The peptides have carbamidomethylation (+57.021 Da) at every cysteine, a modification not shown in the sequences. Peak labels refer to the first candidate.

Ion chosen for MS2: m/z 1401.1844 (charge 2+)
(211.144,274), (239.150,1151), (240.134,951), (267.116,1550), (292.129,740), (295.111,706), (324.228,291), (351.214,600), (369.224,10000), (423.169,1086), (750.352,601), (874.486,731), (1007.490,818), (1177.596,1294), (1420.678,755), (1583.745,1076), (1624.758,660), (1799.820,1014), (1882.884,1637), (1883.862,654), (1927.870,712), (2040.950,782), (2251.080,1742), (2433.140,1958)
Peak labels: y3 at 369.224, b22 at 2433.140, y21 at 2251.080, a2 at 267.116, y11 at 1177.596, b3 at 423.169, y15 at 1583.745, y17 at 1799.820, y9 at 1007.490, y19 at 2040.950, y14 at 1420.678, internal-YQ at 292.129, b7 at 874.486, y18 at 1927.870, b2 at 295.111, b14 at 1624.758, y6 at 750.352, y3-H2O at 351.214, internal-PII at 324.228, internal-PI at 211.144
Assignment: MYQKPIIQSEYGADAVSGLHEDPPR (confidence 99%)
Chemical formula: C123H189N33O40S | Calculated mass: 2800.3490 Da | Precursor error: +1.9 ppm | Matched intensity: 86% | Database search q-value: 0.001 | Source protein: Beta-glucuronidase (Gusb, P06760) | Location: 527-551 | Organism: Rattus norvegicus

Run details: Sample source (organism): Rattus norvegicus. The protease here was trypsin.